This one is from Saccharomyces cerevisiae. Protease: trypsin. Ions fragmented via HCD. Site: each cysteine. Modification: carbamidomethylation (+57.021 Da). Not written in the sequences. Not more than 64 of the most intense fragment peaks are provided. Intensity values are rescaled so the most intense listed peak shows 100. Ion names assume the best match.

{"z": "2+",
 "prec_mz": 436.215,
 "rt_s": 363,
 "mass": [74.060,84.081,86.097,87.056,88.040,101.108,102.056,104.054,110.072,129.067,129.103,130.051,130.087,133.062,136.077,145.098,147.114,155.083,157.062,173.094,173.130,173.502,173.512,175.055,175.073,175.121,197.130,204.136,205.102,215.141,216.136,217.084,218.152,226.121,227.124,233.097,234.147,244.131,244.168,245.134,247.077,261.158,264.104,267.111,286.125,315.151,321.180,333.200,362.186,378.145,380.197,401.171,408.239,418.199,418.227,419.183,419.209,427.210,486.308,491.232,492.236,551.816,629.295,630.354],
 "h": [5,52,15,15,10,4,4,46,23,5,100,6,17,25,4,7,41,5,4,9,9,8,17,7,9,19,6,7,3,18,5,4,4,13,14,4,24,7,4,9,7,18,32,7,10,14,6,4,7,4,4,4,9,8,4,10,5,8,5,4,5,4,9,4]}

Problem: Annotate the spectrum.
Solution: 84.081 K-NH3 immonium, 86.097 L/I immonium, 101.108 K immonium, 102.056 a(1), 110.072 H immonium, 129.103 y(1)-H2O, 130.087 y(1)-NH3, 147.114 y(1), 215.141 a(2), 216.136 y(2)-H2O, 234.147 y(2), 315.151 y(5)++, 362.186 b(3)-H2O, 380.197 b(3), 427.210 p-H2O++, 491.232 b(4)-H2O, 492.236 y(4), 629.295 y(5)

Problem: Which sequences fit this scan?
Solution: EIHEESK
Conf.: probable, 95%

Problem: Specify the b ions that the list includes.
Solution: b3.

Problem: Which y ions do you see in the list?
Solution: y1, y2, y4 and y5.